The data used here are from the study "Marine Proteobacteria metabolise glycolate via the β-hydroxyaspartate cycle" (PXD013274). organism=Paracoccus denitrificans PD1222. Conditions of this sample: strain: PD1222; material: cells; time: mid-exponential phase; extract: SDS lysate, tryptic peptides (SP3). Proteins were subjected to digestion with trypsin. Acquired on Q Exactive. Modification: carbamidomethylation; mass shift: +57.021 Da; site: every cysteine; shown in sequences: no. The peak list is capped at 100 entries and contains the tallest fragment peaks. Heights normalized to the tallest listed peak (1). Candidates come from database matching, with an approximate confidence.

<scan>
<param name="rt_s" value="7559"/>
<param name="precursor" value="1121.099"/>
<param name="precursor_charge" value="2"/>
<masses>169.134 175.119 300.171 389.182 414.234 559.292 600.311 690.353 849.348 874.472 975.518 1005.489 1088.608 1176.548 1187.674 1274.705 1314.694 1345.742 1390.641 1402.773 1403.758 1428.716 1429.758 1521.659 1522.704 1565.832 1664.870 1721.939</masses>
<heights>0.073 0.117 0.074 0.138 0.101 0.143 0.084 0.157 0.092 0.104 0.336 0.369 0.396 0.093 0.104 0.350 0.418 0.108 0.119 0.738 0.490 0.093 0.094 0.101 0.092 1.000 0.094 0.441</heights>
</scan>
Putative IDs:
1. TFSALGVYGASVITAITAQNTR (99%)
Mods: none
Intensity explained: 65%
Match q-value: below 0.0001
Taxon: Paracoccus denitrificans
Explained peaks: 175.119: y1, 690.353: y6, 874.472: y8, 975.518: y9, 1088.608: y10, 1187.674: y11, 1274.705: y12, 1345.742: y13, 1402.773: y14, 1565.832: y15, 1721.939: y17, 389.182: b4-H2O, 559.292: b6-H2O, 414.234: int. ITAQ